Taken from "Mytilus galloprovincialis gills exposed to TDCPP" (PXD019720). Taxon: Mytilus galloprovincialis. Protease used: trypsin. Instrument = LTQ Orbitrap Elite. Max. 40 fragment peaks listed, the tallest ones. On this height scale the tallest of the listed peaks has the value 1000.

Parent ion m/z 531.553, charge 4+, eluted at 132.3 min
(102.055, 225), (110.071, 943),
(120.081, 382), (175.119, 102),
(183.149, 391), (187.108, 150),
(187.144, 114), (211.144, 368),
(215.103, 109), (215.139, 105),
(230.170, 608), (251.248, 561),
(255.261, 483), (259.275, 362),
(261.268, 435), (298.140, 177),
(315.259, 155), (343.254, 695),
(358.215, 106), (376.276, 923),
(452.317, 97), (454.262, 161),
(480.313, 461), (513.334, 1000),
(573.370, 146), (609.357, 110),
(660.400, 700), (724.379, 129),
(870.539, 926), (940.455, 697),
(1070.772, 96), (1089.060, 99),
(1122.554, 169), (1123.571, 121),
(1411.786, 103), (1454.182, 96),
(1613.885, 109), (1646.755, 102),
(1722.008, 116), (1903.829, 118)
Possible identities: {"(+229.16)-LHEDTDVTIPLFHK(+229.16)": 0.99}
Molecular formula: C92[13C]8H157N21[15N]2O27; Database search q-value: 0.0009; Residues whose order the peaks leave open: T5-D6, V7-I9, P10-L11
Fragment annotation:
513.334,y2
110.071,imm. H
870.539,y5
376.276,y1
660.400,y3
940.455,b6
343.254,b1
230.170,cleaved tag
480.313,b2
183.149,int. IP-CO
120.081,imm. F
211.144,int. IP
102.055,imm. E
1122.554,b8-H2O
315.259,a1
187.108,int. DV-CO
724.379,b4
187.144,int. TI-CO
609.357,b3
215.103,int. DV
358.215,int. PLF
215.139,int. TI
452.317,a2